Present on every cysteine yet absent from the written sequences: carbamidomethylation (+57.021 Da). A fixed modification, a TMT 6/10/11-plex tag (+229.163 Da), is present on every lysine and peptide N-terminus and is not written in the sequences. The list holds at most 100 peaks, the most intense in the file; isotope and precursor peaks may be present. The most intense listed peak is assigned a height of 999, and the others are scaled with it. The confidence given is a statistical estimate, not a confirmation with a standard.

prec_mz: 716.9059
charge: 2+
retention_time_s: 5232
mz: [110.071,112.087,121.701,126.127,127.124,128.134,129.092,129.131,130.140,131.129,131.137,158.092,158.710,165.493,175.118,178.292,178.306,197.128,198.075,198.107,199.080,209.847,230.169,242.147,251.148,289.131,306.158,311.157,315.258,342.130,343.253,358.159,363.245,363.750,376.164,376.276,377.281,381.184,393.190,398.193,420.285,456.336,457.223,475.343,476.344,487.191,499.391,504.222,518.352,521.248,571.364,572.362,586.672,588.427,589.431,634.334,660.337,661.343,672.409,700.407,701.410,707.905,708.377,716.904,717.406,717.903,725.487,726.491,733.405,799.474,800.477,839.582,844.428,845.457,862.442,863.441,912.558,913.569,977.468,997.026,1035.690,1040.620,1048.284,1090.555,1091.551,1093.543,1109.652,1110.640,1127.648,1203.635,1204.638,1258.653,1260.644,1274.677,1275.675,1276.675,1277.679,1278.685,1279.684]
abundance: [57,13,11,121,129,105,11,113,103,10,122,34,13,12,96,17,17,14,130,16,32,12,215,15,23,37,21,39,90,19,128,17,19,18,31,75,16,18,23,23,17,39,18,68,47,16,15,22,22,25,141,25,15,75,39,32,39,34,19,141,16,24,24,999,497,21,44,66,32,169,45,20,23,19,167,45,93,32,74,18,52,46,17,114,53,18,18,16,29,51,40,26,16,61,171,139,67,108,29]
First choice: LLDEVIQSMR (99%)
Mods: only the fixed ones
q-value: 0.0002
Source protein: Exosome complex component RRP43 (Exosc8, Q9D753)
Taxon: Mus musculus
Neutral mass: 1431.797 Da
Stretches of unproven order: none
What each peak is:
mz,ion
175.118,y1
306.158,y2
393.190,y3
521.248,y4
634.334,y5
733.405,y6
862.442,y7
977.468,y8
1090.555,y9
343.253,b1
456.336,b2
571.364,b3
700.407,b4
799.474,b5
912.558,b6
1040.620,b7
1127.648,b8
158.092,y1-NH3
289.131,y2-NH3
376.164,y3-NH3
504.222,y4-NH3
844.428,y7-H2O
315.258,a1
672.409,a4
716.904,precursor(2+)
242.147,int. IQ
358.159,int. LDE
112.087,Imm-R-NH3
230.169,cleaved tag
126.127,reporter ion
127.124,reporter ion
128.134,reporter ion
129.131,reporter ion
130.140,reporter ion
131.137,reporter ion
572.362,b3 M+1
701.410,b4 M+1
717.406,precursor(2+) M+1
717.903,precursor(2+) M+2
800.477,b5 M+1
863.441,y7 M+1
913.569,b6 M+1
1091.551,y9 M+1

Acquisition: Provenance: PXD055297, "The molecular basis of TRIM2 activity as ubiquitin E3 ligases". Species in the dataset: Homo sapiens and Mus musculus. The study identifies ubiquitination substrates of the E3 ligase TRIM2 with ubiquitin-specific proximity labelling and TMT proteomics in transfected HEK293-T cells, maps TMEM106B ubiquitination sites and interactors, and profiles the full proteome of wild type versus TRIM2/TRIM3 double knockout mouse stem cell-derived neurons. Experimental condition: method: TMT isobaric labelling, high pH reversed-phase fractionation, nanoLC-MS/MS DDA; fraction: fraction 3. The protease here was trypsin. Peptide fragmentation: HCD.